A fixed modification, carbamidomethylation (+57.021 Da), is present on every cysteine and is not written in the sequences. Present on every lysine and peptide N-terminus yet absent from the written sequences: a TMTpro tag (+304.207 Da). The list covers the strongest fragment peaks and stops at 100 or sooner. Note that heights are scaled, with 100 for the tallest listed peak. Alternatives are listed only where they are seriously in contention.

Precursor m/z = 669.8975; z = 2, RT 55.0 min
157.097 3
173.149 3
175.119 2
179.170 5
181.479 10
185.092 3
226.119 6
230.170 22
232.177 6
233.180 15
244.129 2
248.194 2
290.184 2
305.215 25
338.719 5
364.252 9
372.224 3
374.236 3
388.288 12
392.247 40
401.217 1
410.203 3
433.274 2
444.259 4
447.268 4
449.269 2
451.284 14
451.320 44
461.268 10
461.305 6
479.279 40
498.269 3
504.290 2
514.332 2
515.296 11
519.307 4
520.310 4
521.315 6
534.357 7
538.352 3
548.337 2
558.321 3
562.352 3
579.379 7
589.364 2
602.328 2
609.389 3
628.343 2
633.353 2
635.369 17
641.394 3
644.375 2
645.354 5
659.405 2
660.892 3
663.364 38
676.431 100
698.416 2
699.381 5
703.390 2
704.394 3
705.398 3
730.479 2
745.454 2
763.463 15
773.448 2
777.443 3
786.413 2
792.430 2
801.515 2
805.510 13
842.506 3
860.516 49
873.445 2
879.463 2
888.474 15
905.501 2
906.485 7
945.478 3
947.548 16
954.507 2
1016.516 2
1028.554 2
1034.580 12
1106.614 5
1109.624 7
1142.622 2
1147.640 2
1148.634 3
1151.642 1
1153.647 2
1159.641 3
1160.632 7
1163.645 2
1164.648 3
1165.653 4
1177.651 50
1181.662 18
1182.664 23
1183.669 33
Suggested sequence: SSPSPQK 99%
PTMs: only the fixed ones
Elemental formula: C46[13C]14H101N11[15N]4O18
Calculated mass: 1337.7800 Da
Error: +0.3 ppm
Matched intensity: 54%
Cleavages seen: 6 of 6
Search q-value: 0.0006
Observed mass: 1337.780 Da
Order not shown by the fragments: none
Peak assignments:
ion	m/z
int. SP-CO	157.097
int. SP	185.092
int. PQ	226.119
intact tag	305.215
a1	364.252
b1	392.247
int. PSPQ	410.203
a2	451.284
y1	451.320
b2-H2O	461.268
b2	479.279
a3	548.337
b3-H2O	558.321
y2-NH3	562.352
y2	579.379
a4	635.369
b4-H2O	645.354
y3-NH3	659.405
precursor-H2O 2+	660.892
b4	663.364
y3	676.431
y4-H2O	745.454
y4	763.463
y5-H2O	842.506
y5	860.516
b6	888.474
y6	947.548

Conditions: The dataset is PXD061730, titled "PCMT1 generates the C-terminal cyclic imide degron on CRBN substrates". Species in the dataset: Homo sapiens and Mus musculus. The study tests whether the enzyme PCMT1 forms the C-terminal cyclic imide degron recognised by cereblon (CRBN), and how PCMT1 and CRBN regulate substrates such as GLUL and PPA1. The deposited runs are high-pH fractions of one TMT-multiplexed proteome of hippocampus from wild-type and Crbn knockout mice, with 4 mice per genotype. The sample: run type: fraction series; material: hippocampus; tmt channels: wild type and Crbn knockout mice (4 each); fraction: 7. Digest: trypsin. Mass spectrometer: Orbitrap Eclipse. Fragmentation method: HCD.